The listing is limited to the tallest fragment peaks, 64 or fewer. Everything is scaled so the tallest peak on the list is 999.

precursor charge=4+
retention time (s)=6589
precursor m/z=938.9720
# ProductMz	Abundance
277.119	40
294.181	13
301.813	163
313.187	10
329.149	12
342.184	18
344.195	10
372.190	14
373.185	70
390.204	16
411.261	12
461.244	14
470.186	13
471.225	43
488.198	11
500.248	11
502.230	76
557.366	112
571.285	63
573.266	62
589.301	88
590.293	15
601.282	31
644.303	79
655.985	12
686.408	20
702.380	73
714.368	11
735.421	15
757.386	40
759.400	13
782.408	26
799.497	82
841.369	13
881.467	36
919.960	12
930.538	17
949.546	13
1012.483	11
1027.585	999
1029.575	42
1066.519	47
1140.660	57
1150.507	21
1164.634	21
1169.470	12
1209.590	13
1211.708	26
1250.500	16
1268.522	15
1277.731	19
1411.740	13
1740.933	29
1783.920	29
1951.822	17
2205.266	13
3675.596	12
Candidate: EFIQAIGSC[Carbamidomethyl]GSYLDGGTNVPFQEAAIPMLEPTLVK (probable)
PTMs: carbamidomethylation on C9
Formula: C168H262N40O53S2
Theoretical neutral mass: 3751.8477 Da
Mass error: +3.0 ppm
Species: Sordaria macrospora
Stretches of unproven order: E1-F2, Q4-A5, S8-S11, Y12-A24, P31-K35
Fragment matches:
mz,ion
277.119,b2
313.187,int(IQA)
342.184,int(IPM)
344.195,int(VPF)
372.190,b3-H2O
373.185,int(PFQ)
390.204,b3
411.261,int(PTLV)
471.225,int(PMLE)
500.248,b4-H2O
502.230,int(PFQE)
557.366,y5
571.285,b5-H2O
573.266,int(PFQEA)
589.301,b5
644.303,int(PFQEAA)
686.408,y6
702.380,b6
759.400,b7
799.497,y7
930.538,y8
1027.585,y9
1140.660,y10
1150.507,b11
1211.708,y11

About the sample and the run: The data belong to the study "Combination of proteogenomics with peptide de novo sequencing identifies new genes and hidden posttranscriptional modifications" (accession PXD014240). Origin (species): Sordaria macrospora. Sample conditions: strain: R19027 (wild type); genotype: wild type; genome: PRJNA391581; material: mycelium; time: 7 days; medium: BMM liquid medium; method: trypsin digestion, pH 8. Digest: trypsin.